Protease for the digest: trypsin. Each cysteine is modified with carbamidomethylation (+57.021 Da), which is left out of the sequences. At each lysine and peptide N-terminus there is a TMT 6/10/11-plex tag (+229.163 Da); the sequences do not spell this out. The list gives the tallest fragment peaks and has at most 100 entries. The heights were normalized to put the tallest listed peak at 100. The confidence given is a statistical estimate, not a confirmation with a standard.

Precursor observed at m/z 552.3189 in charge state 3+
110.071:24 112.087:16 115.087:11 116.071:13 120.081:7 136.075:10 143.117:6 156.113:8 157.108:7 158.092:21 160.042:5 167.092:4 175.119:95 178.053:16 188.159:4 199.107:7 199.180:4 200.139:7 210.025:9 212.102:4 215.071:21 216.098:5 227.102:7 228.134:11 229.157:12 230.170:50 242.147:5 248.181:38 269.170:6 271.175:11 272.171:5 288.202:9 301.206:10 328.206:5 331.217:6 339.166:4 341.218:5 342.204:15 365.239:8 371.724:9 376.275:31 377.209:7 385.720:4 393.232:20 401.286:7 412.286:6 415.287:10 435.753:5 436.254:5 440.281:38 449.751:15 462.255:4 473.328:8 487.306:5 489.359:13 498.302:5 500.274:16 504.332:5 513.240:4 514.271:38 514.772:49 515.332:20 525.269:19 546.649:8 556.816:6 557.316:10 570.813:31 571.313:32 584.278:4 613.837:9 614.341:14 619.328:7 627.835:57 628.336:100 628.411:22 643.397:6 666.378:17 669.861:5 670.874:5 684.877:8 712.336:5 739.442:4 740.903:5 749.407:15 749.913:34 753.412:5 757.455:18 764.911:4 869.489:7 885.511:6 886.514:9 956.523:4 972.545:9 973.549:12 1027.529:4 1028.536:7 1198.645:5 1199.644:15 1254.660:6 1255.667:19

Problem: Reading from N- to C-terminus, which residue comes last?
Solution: R, that is, arginine.

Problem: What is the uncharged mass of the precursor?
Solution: From (m/z − 1.00728) × 3 we get 1653.935 Da.

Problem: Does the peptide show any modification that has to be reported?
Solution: None.

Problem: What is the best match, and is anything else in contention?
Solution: ARPESQELNILR
How sure: high

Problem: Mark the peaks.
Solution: 112.087 Imm-R-NH3, 157.108 y1-H2O, 158.092 y1-NH3, 175.119 y1, 229.157 b2++, 230.170 intact tag, 269.170 b3-NH3++, 271.175 y2-NH3, 288.202 y2, 301.206 b1, 341.218 int. LNI, 342.204 b4++, 377.209 b5-NH3++, 385.720 b5++, 401.286 y3, 440.281 b2-NH3, 449.751 b6++, 498.302 y4-NH3, 514.271 b7++, 515.332 y4, 570.813 b8++, 571.313 b8++ M+1, 627.835 b9++, 628.411 y5, 666.378 b4-NH3, 739.442 y6-H2O, 753.412 b5-NH3, 757.455 y6, 885.511 y7, 972.545 y8, 1027.529 b7, 1198.645 y10, 1254.660 b9

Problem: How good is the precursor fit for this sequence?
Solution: The calculated value is m/z 552.3194, and the resulting error is -1.0 ppm.